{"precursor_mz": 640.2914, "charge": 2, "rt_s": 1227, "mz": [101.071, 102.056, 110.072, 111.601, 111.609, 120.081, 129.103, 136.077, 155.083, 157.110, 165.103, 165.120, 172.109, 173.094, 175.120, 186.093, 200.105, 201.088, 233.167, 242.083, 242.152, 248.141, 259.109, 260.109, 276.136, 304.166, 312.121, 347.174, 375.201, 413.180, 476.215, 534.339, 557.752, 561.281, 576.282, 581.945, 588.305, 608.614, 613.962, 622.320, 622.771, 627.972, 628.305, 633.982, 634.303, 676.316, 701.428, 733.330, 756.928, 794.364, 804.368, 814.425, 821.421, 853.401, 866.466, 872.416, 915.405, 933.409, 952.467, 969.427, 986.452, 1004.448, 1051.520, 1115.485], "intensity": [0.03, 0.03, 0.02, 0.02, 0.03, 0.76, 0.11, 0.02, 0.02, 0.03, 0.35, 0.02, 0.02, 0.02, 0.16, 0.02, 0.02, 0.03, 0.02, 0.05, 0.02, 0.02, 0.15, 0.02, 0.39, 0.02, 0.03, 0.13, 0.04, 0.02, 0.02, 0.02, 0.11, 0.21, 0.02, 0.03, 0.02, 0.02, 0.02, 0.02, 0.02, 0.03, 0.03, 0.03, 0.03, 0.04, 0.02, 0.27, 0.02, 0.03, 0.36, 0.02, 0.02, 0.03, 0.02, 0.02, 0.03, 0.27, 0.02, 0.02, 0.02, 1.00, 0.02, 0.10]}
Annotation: 1004.448: y9, 120.081: imm. F, 276.136: b2, 804.368: y7, 933.409: y8, 733.330: y6, 561.281: y4, 175.120: y1, 259.109: b2-NH3, 347.174: b3, 557.752: y10-H2O²⁺, 1115.485: y10-NH3, 375.201: y3, 915.405: y8-H2O, 101.071: imm. Q, 102.056: imm. E, 201.088: int. AE, 157.110: y1-H2O, 476.215: b4, 248.141: a2, 173.094: int. AE-CO, 304.166: y2, 200.105: int. QA, 172.109: int. QA-CO
Possible peptides:
1. FQAEAGDWAER, 0.99
Monoisotopic mass: 1278.5629 Da; Bonds covered: 8 of 10; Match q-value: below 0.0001; Source protein: Methionine synthase vitamin-B12 independent (DEACI_0215, A0A8S0VYC9); Position in protein: 90-100; Measured neutral mass: 1278.568 Da

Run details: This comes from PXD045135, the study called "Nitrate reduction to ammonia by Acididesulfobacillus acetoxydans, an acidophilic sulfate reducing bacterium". The sample under study is from Acididesulfobacillus acetoxydans. Conditions of this sample: strain: DSM 29876; material: cells; medium: anoxic basal medium with glycerol and yeast extract; time: mid-exponential phase; treatment: sulfate as electron acceptor (20 mM sulfate). The peptides come from proteins digested with trypsin. How were the spectra acquired? On Orbitrap Exploris 480, using HCD.